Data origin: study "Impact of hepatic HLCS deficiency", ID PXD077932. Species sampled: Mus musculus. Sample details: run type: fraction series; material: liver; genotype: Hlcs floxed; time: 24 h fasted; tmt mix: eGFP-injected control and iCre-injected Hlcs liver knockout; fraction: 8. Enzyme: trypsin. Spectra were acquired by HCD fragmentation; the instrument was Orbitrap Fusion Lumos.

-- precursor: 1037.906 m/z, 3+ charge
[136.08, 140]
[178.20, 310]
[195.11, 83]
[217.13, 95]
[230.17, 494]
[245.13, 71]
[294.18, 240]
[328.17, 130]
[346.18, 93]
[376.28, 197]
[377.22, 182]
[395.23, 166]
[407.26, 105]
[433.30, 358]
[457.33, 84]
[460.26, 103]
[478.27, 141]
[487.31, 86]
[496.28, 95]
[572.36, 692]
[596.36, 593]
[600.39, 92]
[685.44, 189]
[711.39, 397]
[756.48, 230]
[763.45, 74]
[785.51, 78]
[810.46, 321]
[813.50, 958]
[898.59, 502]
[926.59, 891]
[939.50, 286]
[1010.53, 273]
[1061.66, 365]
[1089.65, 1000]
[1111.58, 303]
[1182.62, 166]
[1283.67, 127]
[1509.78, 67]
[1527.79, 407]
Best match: K[TMT6plex]VDIAGIYPPVTTPFTATAEVDYGK[TMT6plex], probability 0.95
Theoretical neutral mass: 3110.6945 Da | Explained intensity: 91% | Bonds covered: 18 of 24 | Organism: Mus musculus | Residues whose order the peaks leave open: K1-V2, P9-T13, P14-F15
What each peak is:
| m/z | ion |
|---|---|
| 376.28 | y1 |
| 433.30 | y2 |
| 596.36 | y3 |
| 711.39 | y4 |
| 810.46 | y5 |
| 939.50 | y6 |
| 1010.53 | y7 |
| 1111.58 | y8 |
| 1182.62 | y9 |
| 1283.67 | y10 |
| 1527.79 | y12 |
| 457.33 | b2 |
| 572.36 | b3 |
| 685.44 | b4 |
| 756.48 | b5 |
| 813.50 | b6 |
| 407.26 | b6(2+) |
| 926.59 | b7 |
| 1089.65 | b8 |
| 1509.78 | y12-H2O |
| 785.51 | a6 |
| 898.59 | a7 |
| 1061.66 | a8 |
| 195.11 | int(PP) |
| 217.13 | int(PF-CO) |
| 245.13 | int(PF) |
| 294.18 | int(PPV) |
| 328.17 | int(TPF-H2O) |
| 346.18 | int(TPF) |
| 395.23 | int(PPVT) |
| 496.28 | int(PPVTT) |
| 136.08 | imm Y |
| 230.17 | tag ion |